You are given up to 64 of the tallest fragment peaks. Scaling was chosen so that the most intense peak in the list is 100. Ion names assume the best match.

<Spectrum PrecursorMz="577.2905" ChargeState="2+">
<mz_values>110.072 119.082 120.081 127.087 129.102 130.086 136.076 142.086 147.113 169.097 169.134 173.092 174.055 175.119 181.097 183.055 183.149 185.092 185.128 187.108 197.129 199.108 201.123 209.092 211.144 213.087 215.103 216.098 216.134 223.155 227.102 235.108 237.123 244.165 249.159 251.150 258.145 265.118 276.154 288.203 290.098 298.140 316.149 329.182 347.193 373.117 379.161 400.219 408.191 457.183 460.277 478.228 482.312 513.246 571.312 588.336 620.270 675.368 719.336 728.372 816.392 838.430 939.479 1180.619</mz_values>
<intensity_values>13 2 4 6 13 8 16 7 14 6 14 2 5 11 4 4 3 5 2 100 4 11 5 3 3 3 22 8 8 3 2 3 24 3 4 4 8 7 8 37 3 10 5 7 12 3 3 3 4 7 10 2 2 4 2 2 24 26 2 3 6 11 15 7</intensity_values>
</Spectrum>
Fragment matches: 129.102: y1-H2O, 130.086: y1-NH3, 136.076: imm. Y, 147.113: y1, 185.128: internal LA, 187.108: a2, 201.123: internal VT, 215.103: b2, 216.098: internal SQ, 237.123: internal TY-CO, 258.145: y2-H2O, 265.118: internal TY, 276.154: y2, 298.140: b3-H2O, 316.149: b3, 329.182: y3-H2O, 347.193: y3, 379.161: internal YSQ, 400.219: internal SQLA, 460.277: y4, 571.312: y5-NH3, 588.336: y5, 675.368: y6, 838.430: y7, 939.479: y8
Sequence: DVTYSQLAEK
Confidence in the match: 0.99
Mods: none
Chemical formula: C50H80N12O19
Calculated mass: 1152.5663 Da
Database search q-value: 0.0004
Residues the ladder does not order: D1-V2

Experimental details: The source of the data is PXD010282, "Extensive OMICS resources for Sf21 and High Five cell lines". Species listed for the study: Spodoptera frugiperda and Trichoplusia ni. Sample conditions: strain: Sf21; material: cells; extract: tryptic peptides, high pH reversed-phase prefractionated; method: MaxQuant Andromeda peak list, HCD FTMS. Protein cleavage by trypsin. Fragments with a clear isotope pattern were recalculated as singly charged ions.